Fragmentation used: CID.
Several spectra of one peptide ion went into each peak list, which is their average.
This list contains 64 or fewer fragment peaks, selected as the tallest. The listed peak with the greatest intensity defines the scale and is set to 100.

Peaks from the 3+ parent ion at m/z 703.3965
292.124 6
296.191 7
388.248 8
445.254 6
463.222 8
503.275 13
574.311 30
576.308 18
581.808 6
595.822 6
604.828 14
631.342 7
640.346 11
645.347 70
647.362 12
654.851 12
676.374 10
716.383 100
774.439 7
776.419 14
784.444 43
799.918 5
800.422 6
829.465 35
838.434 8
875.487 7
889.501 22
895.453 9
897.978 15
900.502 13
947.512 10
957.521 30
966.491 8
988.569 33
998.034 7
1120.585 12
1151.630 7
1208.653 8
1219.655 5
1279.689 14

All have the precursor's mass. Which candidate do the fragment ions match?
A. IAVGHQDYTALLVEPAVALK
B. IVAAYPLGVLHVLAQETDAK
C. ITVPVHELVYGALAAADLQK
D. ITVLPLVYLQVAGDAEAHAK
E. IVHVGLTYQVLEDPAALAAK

C, sequence ITVPVHELVYGALAAADLQK. Ion types: b and y; matched: 2 for A, 1 for B, 23 for C, 3 for D and 1 for E.

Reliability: high, 99%
Ion assignments: 388.248 is y3 +LQK, 503.275 is y4 +D, 574.311 is y5 +A, 645.347 is y6 +A, 716.383 is y7 +A, 829.465 is y8 +L, 900.502 is y9 +A, 957.521 is y10 +G, 1120.585 is y11 +Y, 1219.655 is y12 +V, 799.918 is y15^2+ +HEL, 897.978 is y17^2+ +PV, 947.512 is y18^2+ +V, 998.034 is y19^2+ +T, 776.419 is b7, 889.501 is b8 +L, 445.254 is b8^2+, 988.569 is b9 +V, 1151.630 is b10 +Y, 1208.653 is b11 +G, 604.828 is b11^2+, 1279.689 is b12 +A, 640.346 is b12^2+, 296.191 is b3-H2O, 595.822 is b11-H2O^2+, 631.342 is b12-H2O^2+, 292.124 is int YGA, 463.222 is int PVHE, 576.308 is int PVHEL, 800.422 is y15^2+ isotope